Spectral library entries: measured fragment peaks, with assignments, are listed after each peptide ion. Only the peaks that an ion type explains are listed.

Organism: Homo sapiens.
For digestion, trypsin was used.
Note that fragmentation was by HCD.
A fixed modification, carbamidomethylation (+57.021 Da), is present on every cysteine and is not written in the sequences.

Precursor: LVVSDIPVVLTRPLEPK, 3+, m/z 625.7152
<pre>
185.165 | 1000 (a2)
213.160 | 630 (b2)
1248.768 | 468 (y11)
244.166 | 367 (y2)
302.135 | 341 (int(VSD))
832.496 | 249 (y15^2 iso1)
782.461 | 219 (y14^2)
831.995 | 212 (y15^2)
953.582 | 150 (y8)
1052.646 | 145 (y9)
197.129 | 122 (int(PV))
681.430 | 113 (y12^2)
840.496 | 109 (y7)
284.124 | 99 (int(VSD-H2O))
201.124 | 98 (int(DI-CO))
169.134 | 91 (int(PV-CO))
296.197 | 76 (int(PVV))
415.219 | 71 (int(VSDI))
739.444 | 68 (y6)
129.103 | 66 (y1-H2O)
1151.719 | 62 (y10)
147.113 | 62 (y1)
738.941 | 56 (y13^2)
130.087 | 52 (y1-NH3)
187.108 | 51 (y3^2)
171.150 | 49 (int(VV-CO))
583.345 | 46 (y5)
226.155 | 44 (y2-H2O)
526.829 | 39 (y9^2)
316.151 | 38 (int(SDI))
312.229 | 35 (b3)
203.067 | 29 (int(SD))
413.202 | 25 (int(SDIP))
1118.689 | 25 (b11-H2O)
401.204 | 24 (int(VVSD))
229.119 | 24 (int(DI))
514.289 | 21 (b5)
199.144 | 20 (int(VV))
</pre>
Confidence in the match: 99%

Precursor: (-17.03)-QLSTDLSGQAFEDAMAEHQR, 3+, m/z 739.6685
<pre>
788.846 | 1000 (y14^2)
1233.538 | 584 (y10)
510.220 | 581 (b5-H2O)
1086.466 | 553 (y9)
528.230 | 543 (b5)
745.326 | 523 (y13^2)
957.426 | 500 (y8)
377.182 | 448 (y6-H2O^2)
640.321 | 437 (y5)
902.899 | 419 (y16^2)
120.081 | 413 (immonium F)
842.396 | 399 (y7)
312.156 | 388 (b3)
440.232 | 372 (y3)
1304.557 | 368 (y11)
845.391 | 358 (y15^2)
304.115 | 352 (int(STD))
171.077 | 318 (int(ST-H2O))
771.354 | 311 (y6)
395.194 | 306 (b4-H2O)
201.123 | 299 (int(LS))
569.281 | 274 (y4)
652.785 | 270 (y11^2)
197.129 | 258 (a2)
273.120 | 244 (int(SGQ))
175.119 | 220 (y1)
286.104 | 206 (int(STD-H2O))
303.178 | 199 (y2)
344.158 | 194 (int(SGQA))
101.072 | 190 (immonium Q)
186.088 | 182 (int(GQ))
617.265 | 180 (y10^2)
225.124 | 159 (b2)
189.088 | 155 (int(ST))
284.160 | 154 (a3)
716.816 | 132 (y12^2)
217.080 | 128 (int(TD))
161.092 | 117 (int(ST-CO))
780.332 | 115 (y14-NH3^2)
316.151 | 107 (int(DLS))
</pre>
Confidence in the match: 99%

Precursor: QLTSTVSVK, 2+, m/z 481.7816
<pre>
472.775 | 1000 (precursor-H2O^2)
721.407 | 945 (y7)
147.113 | 837 (y1)
129.103 | 511 (y1-H2O)
101.072 | 477 (a1)
533.327 | 430 (y5)
620.368 | 407 (y6)
130.087 | 390 (y1-NH3)
333.215 | 361 (y3)
214.156 | 344 (a2)
246.182 | 213 (y2)
225.124 | 201 (b2-NH3)
699.368 | 171 (b7-H2O)
343.200 | 156 (b3)
326.171 | 148 (b3-NH3)
224.139 | 146 (b2-H2O)
242.150 | 141 (b2)
</pre>
Confidence in the match: 99%

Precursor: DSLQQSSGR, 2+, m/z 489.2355
<pre>
534.264 | 1000 (y5)
662.323 | 925 (y6)
406.205 | 618 (y4)
645.297 | 421 (y6-NH3)
298.140 | 400 (b3-H2O)
175.119 | 379 (y1)
203.067 | 273 (b2)
322.660 | 236 (y6-H2O^2)
175.072 | 232 (a2)
242.150 | 216 (int(LQ))
517.238 | 188 (y5-NH3)
775.411 | 187 (y7)
319.173 | 163 (y3)
101.072 | 136 (immonium Q)
158.093 | 105 (y1-NH3)
516.258 | 103 (y5-H2O)
644.313 | 101 (y6-H2O)
232.141 | 90 (y2)
201.123 | 85 (int(SL))
173.128 | 84 (int(SL-CO))
388.204 | 68 (y7^2)
185.057 | 64 (b2-H2O)
316.149 | 63 (b3)
444.208 | 59 (b4)
331.666 | 58 (y6^2)
379.694 | 52 (y7-NH3^2)
257.126 | 48 (int(QQ))
112.088 | 41 (immonium R-NH3)
</pre>
Confidence in the match: 99%